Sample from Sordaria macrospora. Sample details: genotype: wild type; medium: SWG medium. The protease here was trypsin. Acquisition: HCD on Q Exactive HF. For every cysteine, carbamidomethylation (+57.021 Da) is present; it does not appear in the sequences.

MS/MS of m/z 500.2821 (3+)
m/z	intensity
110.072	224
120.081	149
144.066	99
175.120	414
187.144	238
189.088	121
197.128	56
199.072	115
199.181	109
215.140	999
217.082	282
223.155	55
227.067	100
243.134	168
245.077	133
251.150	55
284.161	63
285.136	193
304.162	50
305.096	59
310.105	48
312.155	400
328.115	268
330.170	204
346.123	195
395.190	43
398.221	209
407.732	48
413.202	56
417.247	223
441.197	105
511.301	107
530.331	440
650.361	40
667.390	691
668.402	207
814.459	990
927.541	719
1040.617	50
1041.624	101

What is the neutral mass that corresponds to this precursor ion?
Neutral mass: 1497.824 Da; formula: (m/z − 1.00728) × 3.

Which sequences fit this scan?
LEDTIIFHLIER (almost certain)

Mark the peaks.
110.072 imm(H)
120.081 imm(F)
175.120 y1
189.088 int(DT-CO)
199.072 int(DT-H2O)
215.140 a2
217.082 int(DT)
223.155 int(HL-CO)
227.067 int(ED-H2O)
243.134 b2
245.077 int(ED)
251.150 int(HL)
285.136 int(FH)
304.162 y2
328.115 int(EDT-H2O)
330.170 a3
346.123 int(EDT)
398.221 int(IFH)
407.732 y6^2
417.247 y3
441.197 b4-H2O
511.301 int(IIFH)
530.331 y4
650.361 y5-NH3
667.390 y5
814.459 y6
927.541 y7
1040.617 y8

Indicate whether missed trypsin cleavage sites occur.
Missed sites: 0.

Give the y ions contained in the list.
y1, y2, y3, y4, y5, y6, y7 and y8.

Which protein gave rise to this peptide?
Chorismate mutase (SMACR_04794, A0A8S9A422), residues 26 to 37.

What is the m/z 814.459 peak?
m/z: 814.459 | Ion: y6 | Description: the last 6 residues (FHLIER), charge 1+